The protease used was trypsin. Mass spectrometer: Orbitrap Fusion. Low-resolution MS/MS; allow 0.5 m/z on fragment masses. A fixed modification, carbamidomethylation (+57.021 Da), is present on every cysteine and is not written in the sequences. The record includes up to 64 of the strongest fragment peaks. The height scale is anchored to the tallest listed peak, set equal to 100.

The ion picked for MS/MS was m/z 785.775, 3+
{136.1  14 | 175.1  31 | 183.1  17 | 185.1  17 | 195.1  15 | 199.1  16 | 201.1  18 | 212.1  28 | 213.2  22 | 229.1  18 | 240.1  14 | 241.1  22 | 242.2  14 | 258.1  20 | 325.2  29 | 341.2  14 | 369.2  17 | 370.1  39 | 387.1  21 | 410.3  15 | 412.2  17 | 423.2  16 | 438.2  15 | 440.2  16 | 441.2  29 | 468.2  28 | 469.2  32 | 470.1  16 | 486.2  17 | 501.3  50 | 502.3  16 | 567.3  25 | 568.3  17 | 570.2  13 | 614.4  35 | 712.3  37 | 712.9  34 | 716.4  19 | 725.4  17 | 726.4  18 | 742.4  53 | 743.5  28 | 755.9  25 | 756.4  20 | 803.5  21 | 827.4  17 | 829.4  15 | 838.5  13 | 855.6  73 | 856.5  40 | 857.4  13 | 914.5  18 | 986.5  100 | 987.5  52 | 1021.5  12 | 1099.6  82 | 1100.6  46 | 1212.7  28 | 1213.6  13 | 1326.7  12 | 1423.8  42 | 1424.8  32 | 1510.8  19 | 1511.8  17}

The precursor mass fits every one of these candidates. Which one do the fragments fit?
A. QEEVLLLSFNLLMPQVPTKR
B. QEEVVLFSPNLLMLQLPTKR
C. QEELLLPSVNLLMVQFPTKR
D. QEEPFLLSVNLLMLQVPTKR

It's B: QEEVVLFSPNLLMLQLPTKR. The matched b and y ions number 6 for A, 17 for B, 7 for C and 5 for D.

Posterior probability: 0.99
Identified fragments: 175.1 -> y1, 501.3 -> y4, 614.4 -> y5, 742.4 -> y6, 855.6 -> y7, 986.5 -> y8, 1099.6 -> y9, 1212.7 -> y10, 1326.7 -> y11, 1423.8 -> y12, 712.3 -> y12 2+, 1510.8 -> y13, 755.9 -> y13 2+, 829.4 -> y14 2+, 258.1 -> b2, 387.1 -> b3, 486.2 -> b4, 423.2 -> b7 2+, 725.4 -> y6-NH3, 838.5 -> y7-NH3, 240.1 -> b2-H2O, 241.1 -> b2-NH3, 369.2 -> b3-H2O, 468.2 -> b4-H2O, 469.2 -> b4-NH3, 567.3 -> b5-H2O, 827.4 -> b7-H2O, 914.5 -> b8-H2O, 502.3 -> y4 iso1, 743.5 -> y6 iso1, 856.5 -> y7 iso1, 987.5 -> y8 iso1, 1100.6 -> y9 iso1, 1213.6 -> y10 iso1, 1424.8 -> y12 iso1, 1511.8 -> y13 iso1